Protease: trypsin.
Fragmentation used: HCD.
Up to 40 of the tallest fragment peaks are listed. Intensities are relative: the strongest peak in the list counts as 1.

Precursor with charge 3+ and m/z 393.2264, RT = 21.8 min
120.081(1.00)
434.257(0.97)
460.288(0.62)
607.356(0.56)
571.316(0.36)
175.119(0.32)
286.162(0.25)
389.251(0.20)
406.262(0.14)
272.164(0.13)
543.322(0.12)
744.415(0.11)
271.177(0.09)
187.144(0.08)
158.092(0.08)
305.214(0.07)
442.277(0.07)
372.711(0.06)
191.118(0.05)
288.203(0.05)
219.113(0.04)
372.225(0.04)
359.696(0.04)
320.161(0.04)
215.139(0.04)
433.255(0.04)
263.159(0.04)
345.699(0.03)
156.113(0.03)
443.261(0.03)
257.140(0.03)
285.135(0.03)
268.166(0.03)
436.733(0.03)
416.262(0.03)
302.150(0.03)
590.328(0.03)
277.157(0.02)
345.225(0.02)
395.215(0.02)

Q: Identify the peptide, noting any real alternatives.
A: [TMTpro]-EHFATIR (99%)

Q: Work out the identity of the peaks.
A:
120.081 imm(F)
158.092 y1-NH3
175.119 y1
187.144 internal TI-CO
191.118 internal FA-CO
215.139 internal TI
219.113 internal FA
257.140 internal HF-CO
271.177 y2-NH3
277.157 b2-H2O^2
285.135 internal HF
286.162 b2^2
288.203 y2
302.150 internal FAT-H2O
305.214 cleaved tag
320.161 internal FAT
359.696 b3^2
372.225 y3-NH3
372.711 y6^2
389.251 y3
395.215 b4^2
406.262 a1
434.257 b1
436.733 b5-H2O^2
442.277 y4-H2O
443.261 y4-NH3
460.288 y4
543.322 a2
571.316 b2
590.328 y5-NH3
607.356 y5
744.415 y6

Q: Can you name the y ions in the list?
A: y1, y2, y3, y4, y5 and y6.

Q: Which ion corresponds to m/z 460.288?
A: The ion observed at m/z 460.288 is y4. It represents the last 4 residues (ATIR), charge 1+.

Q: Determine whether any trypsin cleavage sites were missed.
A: Zero.

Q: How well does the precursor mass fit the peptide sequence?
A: The mass error is -0.2 ppm, as the calculated m/z is 393.2265.